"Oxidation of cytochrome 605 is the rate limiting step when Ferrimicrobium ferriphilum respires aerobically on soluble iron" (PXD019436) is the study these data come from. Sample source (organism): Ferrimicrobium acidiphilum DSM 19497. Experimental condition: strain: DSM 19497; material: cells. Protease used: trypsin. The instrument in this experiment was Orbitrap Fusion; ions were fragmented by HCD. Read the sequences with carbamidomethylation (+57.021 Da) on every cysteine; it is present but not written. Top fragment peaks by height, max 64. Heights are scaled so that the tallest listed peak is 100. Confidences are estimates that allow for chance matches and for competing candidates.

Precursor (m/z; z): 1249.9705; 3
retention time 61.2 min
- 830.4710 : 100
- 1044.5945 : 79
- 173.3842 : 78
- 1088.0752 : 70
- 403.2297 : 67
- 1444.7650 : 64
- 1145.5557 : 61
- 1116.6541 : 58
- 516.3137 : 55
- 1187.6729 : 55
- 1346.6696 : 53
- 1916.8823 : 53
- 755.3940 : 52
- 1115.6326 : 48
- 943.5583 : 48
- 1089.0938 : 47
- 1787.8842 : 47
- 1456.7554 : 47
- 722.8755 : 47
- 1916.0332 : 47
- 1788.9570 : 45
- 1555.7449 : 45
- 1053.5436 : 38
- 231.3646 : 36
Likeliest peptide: LVESPGTAFGDASIVTSSIGANTQEEAATLSQVLLDR
ID confidence: high
Mods: none; Molecular formula: C160H263N43O60; Intensity explained: 43%; Cleavages seen: 9 of 36; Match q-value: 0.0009; From protein: Phage-like baseplate assembly protein (FEAC_27600, A0A0D8FQF9); Position in protein: 240-276; Taxon: Ferrimicrobium acidiphilum; Neutral mass: 3746.890 Da; Order not shown by the fragments: L1-A8, F9-A12, S13-Q24, E25-A27, S31-V33, L35-R37
Peak labels:
830.47: y7
1044.59: y9
403.23: y3
1444.77: y13
1145.56: b12
516.31: y4
755.39: b8
1115.63: y10
943.56: y8